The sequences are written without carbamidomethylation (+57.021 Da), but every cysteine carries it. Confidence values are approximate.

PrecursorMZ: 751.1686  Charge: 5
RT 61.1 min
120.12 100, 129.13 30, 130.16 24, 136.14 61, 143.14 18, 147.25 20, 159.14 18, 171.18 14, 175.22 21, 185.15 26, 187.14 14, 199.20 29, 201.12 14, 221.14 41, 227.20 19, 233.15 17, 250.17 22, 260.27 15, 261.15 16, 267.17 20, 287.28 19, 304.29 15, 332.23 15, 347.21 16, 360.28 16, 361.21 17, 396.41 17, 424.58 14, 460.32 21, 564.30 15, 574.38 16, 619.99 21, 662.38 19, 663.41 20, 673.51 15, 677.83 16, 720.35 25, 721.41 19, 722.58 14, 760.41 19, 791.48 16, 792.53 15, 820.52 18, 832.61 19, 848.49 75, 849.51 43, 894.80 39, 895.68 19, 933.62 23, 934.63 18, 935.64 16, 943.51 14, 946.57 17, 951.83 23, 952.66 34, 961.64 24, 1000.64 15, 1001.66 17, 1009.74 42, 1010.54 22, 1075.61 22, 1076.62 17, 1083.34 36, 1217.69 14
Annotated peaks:
ion	m/z
y1 +K	147.25
y2 +L	260.27
y3 +S	347.21
y4 +L	460.32
y6 +SD	662.38
y8 +GL	832.61
y12	1217.69
y17(2+)	894.80
y19(2+) +DN[Deamidated]	1009.74
y20(2+) +F	1083.34
b2 +FR	304.29
b3(2+) +P	201.12
b4 +Y	564.30
b5 +V	663.41
b6 +G	720.35
b7 +A	791.48
b7(2+)	396.41
b8 +G	848.49
b9 +I	961.64
b10 +N	1075.61
b11(2+) +Y	619.99
y1-H2O	129.13
y19-H2O(2+)	1000.64
a8	820.52
a9	933.62
imm F	120.12
imm Y	136.14
b8 isotope	849.51
b10 isotope	1076.62
Best match: FRPYVGAGINYTTFFDN[Deamidated]GFNDHGKEAGLSDLSLK
Conf.: favoured, 80%
Other contenders: FRPYVGAGINYTTFFDNGFN[Deamidated]DHGKEAGLSDLSLK, outside chance, 10%
The site of the modification is ambiguous.
From protein: Outer membrane protein W (ompW, P0A915) | Position in protein: 117-150 | Species: Escherichia coli | Precursor neutral mass: 3750.807 Da

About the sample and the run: Sample origin: Escherichia coli. Sample details: material: cell pellet; medium: Mueller-Hinton II broth; time: overnight culture. For digestion, trypsin was used. Which instrument and fragmentation? Orbitrap Fusion Lumos and HCD. The fragment scans are low resolution (about ±0.5 m/z).